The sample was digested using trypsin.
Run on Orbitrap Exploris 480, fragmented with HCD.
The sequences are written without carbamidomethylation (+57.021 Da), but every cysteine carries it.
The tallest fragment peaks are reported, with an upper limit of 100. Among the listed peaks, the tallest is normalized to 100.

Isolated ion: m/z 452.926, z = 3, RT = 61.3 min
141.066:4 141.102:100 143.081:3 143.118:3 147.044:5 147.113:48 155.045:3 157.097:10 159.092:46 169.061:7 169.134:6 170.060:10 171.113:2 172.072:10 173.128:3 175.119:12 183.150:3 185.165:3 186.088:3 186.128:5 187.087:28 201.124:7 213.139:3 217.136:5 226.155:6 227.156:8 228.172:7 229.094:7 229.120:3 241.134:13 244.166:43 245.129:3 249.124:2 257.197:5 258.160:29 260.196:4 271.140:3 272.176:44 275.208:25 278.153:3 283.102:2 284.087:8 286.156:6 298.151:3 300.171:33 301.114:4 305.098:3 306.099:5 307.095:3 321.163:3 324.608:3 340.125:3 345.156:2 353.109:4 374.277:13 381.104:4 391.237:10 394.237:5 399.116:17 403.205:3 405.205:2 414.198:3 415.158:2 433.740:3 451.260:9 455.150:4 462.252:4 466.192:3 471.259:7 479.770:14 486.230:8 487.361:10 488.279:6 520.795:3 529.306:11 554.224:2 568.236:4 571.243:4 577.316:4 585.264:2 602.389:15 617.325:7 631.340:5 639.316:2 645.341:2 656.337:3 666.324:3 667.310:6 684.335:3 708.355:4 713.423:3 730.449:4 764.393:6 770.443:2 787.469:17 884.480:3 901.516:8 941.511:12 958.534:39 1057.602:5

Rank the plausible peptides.
LWVGNGQDIVKK - secure, 99%

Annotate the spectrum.
147.113 is y1, 159.092 is immonium W, 272.176 is a2, 958.534 is y9, 300.171 is b2, 258.160 is int. WV-CO, 275.208 is y2, 787.469 is y7, 602.389 is y5, 479.770 is y9²⁺, 374.277 is y3, 941.511 is y9-NH3, 529.306 is y10²⁺, 487.361 is y4, 157.097 is int. VG, 172.072 is int. GN, 451.260 is y8²⁺, 901.516 is y8, 201.124 is int. DI-CO, 228.172 is int. VK, 471.259 is y9-NH3²⁺, 229.094 is int. GNG, 286.156 is int. WV, 394.237 is y7²⁺, 257.197 is y2-H2O, 1057.602 is y10, 301.114 is int. GQD, 730.449 is y6, 229.120 is int. DI, 271.140 is int. VGN, 186.088 is int. GQ, 713.423 is y6-NH3, 884.480 is y8-NH3, 414.198 is int. GQDI, 520.795 is y10-NH3²⁺, 415.158 is int. NGQD, 770.443 is y7-NH3

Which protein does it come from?
Low molecular mass lipoprotein PBMHP-12 (P09335), residues 87 to 98; number of other genes with the same peptide: 1.

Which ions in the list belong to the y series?
y1, y2, y3, y4, y5, y6, y7, y8, y9 and y10.

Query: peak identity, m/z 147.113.
The peak at m/z 147.113 comes from y1, that is, the last residue (K), charge 1+.

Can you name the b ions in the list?
b2.